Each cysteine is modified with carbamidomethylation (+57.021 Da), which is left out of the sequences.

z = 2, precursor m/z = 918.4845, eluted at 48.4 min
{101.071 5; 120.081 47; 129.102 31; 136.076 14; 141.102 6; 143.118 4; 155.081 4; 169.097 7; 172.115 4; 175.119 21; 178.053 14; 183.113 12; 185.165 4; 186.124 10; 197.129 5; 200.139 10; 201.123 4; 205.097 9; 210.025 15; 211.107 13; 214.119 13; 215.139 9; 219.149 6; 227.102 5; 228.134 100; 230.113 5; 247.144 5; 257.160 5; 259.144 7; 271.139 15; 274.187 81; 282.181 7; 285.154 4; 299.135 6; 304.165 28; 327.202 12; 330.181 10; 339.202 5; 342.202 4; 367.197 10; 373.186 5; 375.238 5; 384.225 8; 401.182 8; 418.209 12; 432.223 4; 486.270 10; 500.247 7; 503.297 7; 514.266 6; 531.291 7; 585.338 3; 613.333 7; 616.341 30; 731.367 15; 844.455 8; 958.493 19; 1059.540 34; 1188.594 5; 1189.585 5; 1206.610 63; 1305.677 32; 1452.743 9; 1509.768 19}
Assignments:
y1: 175.12
y2: 274.19
y5: 616.34
y6: 731.37
y7: 844.46
y8: 958.49
y9: 1059.54
y10: 1206.61
y11: 1305.68
y12: 1452.74
y13: 1509.77
b2: 228.13
b3: 327.20
b4: 384.23
b5: 531.29
y2-NH3: 257.16
y10-H2O: 1188.59
y10-NH3: 1189.59
b2-NH3: 211.11
b4-NH3: 367.20
b5-NH3: 514.27
b6-NH3: 613.33
a2: 200.14
a5: 503.30
int NV-CO: 186.12
int GF: 205.10
int NV: 214.12
int FV-CO: 219.15
int FV: 247.14
int NVG: 271.14
int VGF: 304.17
int LDL: 342.20
int NVGF: 418.21
immonium F: 120.08
Putative IDs: {"LNVGFVFTNLDLNDVR": 0.99}
PTMs: none; Monoisotopic mass: 1834.9577 Da; Precursor error: -1.8 ppm; Bonds covered: 12 of 15

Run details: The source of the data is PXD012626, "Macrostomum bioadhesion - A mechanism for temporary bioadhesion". Source organism: Macrostomum lignano. Conditions of this sample: strain: DV1; material: adhesive footprints. The peptides result from digestion with trypsin. The peptide ions were fragmented by HCD; the mass spectrometer was Q Exactive.